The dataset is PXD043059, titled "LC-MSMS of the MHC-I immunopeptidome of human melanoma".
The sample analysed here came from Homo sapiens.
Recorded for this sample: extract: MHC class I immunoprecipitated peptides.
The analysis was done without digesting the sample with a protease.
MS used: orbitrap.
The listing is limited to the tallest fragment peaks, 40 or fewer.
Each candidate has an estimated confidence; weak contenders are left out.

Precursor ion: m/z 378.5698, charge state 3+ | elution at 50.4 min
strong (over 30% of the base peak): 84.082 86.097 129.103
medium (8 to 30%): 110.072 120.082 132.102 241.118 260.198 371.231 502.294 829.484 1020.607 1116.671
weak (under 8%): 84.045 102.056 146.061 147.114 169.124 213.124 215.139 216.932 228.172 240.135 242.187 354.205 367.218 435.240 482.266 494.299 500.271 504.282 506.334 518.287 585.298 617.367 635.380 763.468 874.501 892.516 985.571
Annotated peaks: 132.102 (y1), 260.198 (y2), 506.334 (y4), 635.380 (y5), 763.468 (y6), 371.231 (b3), 874.501 (b7), 242.187 (y2-H2O), 617.367 (y5-H2O), 494.299 (y8-H2O++), 240.135 (b2-H2O), 241.118 (b2-NH3), 354.205 (b3-NH3), 985.571 (b8-NH3), 500.271 (int(ELKE)), 504.282 (int(KEFV)), 84.045 (Imm-E-H2O), 84.082 (Imm-K-NH3), 86.097 (Imm-L/I), 102.056 (Imm-E), 120.082 (Imm-F)
Best match: KELKEFVKI
Posterior probability: 0.99
Modifications: none; Matched intensity: 58%; Backbone bonds with an ion: 5 of 8; Protein match: Midasin (MDN1, Q9NU22); Residues: 3940-3948; Measured neutral mass: 1132.688 Da